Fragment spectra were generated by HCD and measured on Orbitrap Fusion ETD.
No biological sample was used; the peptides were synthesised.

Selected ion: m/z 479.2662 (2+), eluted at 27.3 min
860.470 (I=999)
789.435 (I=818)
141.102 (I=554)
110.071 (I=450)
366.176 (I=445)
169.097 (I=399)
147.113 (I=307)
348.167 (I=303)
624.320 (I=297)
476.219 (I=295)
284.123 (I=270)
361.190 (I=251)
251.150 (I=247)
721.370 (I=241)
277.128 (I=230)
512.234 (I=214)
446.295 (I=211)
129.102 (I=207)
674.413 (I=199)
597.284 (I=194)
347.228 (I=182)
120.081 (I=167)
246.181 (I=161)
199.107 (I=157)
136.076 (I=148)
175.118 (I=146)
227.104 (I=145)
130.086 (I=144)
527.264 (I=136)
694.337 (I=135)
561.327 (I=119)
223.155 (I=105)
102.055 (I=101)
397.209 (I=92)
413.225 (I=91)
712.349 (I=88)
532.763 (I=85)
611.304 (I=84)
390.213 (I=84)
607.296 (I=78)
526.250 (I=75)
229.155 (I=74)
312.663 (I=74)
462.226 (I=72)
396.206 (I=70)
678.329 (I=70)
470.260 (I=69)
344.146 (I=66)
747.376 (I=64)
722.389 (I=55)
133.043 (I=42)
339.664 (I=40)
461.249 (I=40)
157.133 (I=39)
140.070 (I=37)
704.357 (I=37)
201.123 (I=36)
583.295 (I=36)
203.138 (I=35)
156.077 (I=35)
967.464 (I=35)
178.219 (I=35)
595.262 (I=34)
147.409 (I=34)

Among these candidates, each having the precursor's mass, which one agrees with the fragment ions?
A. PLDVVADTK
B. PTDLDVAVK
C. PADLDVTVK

Answer: C
b and y ion matches: 3 for A, 5 for B and 14 for C.

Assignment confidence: 0.99
Assignments:
- y1, 147.113
- y2, 246.181
- y3, 347.228
- y4, 446.295
- y5, 561.327
- y6, 674.413
- y7, 789.435
- y8, 860.470
- b2, 169.097
- b3, 284.123
- b4, 397.209
- b5, 512.234
- b6, 611.304
- b7, 712.349
- y1-H2O, 129.102
- y1-NH3, 130.086
- y2-NH3, 229.155
- b7-H2O, 694.337
- a2, 141.102
- precursor-H2O++, 470.260
- int. VT, 201.123
- int. DLD, 344.146